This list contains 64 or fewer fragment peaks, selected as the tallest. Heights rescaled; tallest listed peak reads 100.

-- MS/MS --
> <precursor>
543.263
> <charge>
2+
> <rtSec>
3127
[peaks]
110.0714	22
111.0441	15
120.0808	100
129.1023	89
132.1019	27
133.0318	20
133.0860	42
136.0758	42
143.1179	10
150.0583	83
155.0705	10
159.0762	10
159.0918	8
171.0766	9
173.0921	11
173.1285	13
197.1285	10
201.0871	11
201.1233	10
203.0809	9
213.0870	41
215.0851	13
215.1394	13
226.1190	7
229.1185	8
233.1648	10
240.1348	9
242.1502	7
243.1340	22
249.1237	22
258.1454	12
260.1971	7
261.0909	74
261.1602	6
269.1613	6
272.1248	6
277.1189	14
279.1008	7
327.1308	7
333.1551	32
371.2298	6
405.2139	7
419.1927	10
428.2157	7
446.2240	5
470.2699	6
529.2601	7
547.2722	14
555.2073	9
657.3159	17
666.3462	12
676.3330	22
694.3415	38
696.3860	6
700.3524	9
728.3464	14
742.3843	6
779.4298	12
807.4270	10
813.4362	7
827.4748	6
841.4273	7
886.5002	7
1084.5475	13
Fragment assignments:
150.0583  y1 +M
279.1008  y2 +E
258.1454  b2 +KE
446.2240  b4 +ST
547.2722  b5 +T
694.3415  b6 +F
807.4270  b7 +I
261.0909  y2-18
240.1348  b2-18
428.2157  b4-18
529.2601  b5-18
676.3330  b6-18
666.3462  a6
779.4298  a7
120.0808  immonium F
Top hit: KESTTFIEM (99%)
Calculated monoisotopic mass: 1084.5111 Da
Explained intensity: 36%
Backbone bonds with an ion: 6 of 8
From protein: Phosphatidylinositol N-acetylglucosaminyltransferase subunit H (PIGH, Q14442)
Organism: Homo sapiens

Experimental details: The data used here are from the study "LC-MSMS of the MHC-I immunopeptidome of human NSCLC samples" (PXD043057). organism=Homo sapiens. Frozen tumor tissue homogenized in CHAPS lysis buffer; MHC I complexes immunoprecipitated with W6/32 antibody beads, acid-eluted, peptides desalted on C18 stage tips; label-free nanoLC-MS/MS (C18, positive mode) on Q Exactive HF or Orbitrap Exploris 480. Sample details: material: lung tumor tissue; clinical group: non-small cell lung carcinoma; extract: MHC class I immunoprecipitation (W6/32), eluted peptides. The spectra come from peptides that were not subjected to protease digestion.